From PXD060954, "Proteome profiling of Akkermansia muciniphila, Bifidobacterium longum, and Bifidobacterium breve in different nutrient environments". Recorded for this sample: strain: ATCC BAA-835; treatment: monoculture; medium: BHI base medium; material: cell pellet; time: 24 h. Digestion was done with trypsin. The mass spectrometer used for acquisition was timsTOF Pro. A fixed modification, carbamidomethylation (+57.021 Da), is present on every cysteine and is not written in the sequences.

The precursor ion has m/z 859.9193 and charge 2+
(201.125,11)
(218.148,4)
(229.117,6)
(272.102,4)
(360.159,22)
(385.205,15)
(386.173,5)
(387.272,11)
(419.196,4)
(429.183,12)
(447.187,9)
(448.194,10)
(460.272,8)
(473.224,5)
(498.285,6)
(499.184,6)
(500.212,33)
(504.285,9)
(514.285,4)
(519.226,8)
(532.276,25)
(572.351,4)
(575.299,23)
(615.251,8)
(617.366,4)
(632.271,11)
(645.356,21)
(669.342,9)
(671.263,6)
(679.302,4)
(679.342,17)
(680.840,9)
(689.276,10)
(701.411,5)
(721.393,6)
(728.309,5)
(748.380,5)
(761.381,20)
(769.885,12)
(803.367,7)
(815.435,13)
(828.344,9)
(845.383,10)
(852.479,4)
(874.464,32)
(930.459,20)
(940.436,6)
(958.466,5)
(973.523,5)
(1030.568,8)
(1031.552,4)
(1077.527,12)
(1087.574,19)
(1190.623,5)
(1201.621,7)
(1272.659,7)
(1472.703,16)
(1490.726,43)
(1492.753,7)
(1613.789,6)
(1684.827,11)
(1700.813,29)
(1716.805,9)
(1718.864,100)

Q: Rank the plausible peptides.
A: DLMSANGGVLWDELAK
Reliability: near certain

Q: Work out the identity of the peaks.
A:
a2	201.125
y2	218.148
b2	229.117
b3	360.159
a4	419.196
b4-H2O	429.183
b4	447.187
y4	460.272
b5-H2O	500.212
y5	575.299
b6-NH3	615.251
b6	632.271
b8-H2O	728.309
y6	761.381
b9-NH3	828.344
b9	845.383
y7	874.464
b10	958.466
y8	973.523
y9	1030.568
y10	1087.574
y11	1201.621
y12	1272.659
y14-H2O	1472.703
y14	1490.726

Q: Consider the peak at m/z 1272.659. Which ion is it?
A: The ion at m/z 1272.659 is y12, corresponding to the last 12 residues (ANGGVLWDELAK), charge 1+.